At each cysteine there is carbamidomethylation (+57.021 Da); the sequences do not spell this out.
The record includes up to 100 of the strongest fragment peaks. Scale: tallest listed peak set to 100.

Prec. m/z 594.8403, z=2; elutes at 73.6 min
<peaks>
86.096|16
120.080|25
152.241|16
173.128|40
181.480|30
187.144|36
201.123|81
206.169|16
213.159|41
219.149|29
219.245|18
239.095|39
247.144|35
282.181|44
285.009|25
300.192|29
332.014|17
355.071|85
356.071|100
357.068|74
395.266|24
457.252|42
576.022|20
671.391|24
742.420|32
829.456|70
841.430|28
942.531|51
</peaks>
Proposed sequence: VFLSATIPNAR
Conf.: 0.99
PTMs: none | Elemental formula: C54H89N15O15 | Calculated mass: 1187.6663 Da | Share of listed intensity explained: 30% | Cleavages seen: 5 of 10 | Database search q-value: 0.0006 | Termini: one end was not made by the enzyme | Residues the ladder does not order: V1-F2, T6-I7, P8-R11
Assignments: y4 457.252; y6 671.391; y7 742.420; y8 829.456; y9 942.531; b2 247.144; a2 219.149; Imm-L/I 86.096; Imm-F 120.080

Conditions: Sample: Homo sapiens. Sample details: strain: HEK293T; material: cells; genotype: overexpression of FLAG-tagged LARS; extract: anti-FLAG affinity purification, in-gel digest of LARS band. Protein cleavage by trypsin. MS used: Orbitrap Eclipse.